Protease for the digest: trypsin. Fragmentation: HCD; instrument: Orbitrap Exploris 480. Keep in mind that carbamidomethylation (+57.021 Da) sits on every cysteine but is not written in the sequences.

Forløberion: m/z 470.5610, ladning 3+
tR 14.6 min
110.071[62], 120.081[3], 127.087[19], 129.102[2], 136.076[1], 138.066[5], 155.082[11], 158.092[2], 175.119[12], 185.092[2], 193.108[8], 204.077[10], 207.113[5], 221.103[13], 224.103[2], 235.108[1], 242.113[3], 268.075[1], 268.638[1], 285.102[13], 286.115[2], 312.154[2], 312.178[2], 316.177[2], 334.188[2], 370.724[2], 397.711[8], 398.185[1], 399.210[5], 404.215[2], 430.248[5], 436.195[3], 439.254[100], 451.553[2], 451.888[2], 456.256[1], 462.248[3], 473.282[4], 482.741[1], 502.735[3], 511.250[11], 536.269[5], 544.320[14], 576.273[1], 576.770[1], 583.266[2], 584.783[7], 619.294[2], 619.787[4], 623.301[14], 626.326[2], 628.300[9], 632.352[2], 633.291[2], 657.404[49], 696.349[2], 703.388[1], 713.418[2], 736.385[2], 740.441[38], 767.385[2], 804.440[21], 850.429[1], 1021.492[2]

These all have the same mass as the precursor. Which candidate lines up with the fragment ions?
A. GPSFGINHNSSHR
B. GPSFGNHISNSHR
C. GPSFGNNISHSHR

C.

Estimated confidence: 0.99
Explained peaks: 110.07 is imm. H, 120.08 is imm. F, 127.09 is a2, 155.08 is b2, 158.09 is y1-NH3, 175.12 is y1, 224.10 is b3-H2O, 242.11 is b3, 268.64 is y4²⁺, 286.12 is int. GNN, 312.15 is y5²⁺, 312.18 is y2, 399.21 is y3, 451.55 is y12³⁺, 451.89 is y12³⁺ isotope, 482.74 is y8²⁺, 502.74 is y9-NH3²⁺, 511.25 is y9²⁺, 536.27 is y4, 576.27 is y10-NH3²⁺, 576.77 is y10-NH3²⁺ isotope, 584.78 is y10²⁺, 619.29 is y11-H2O²⁺, 619.79 is y11-NH3²⁺, 623.30 is y5, 628.30 is y11²⁺, 736.39 is y6, 850.43 is y7, 1021.49 is y9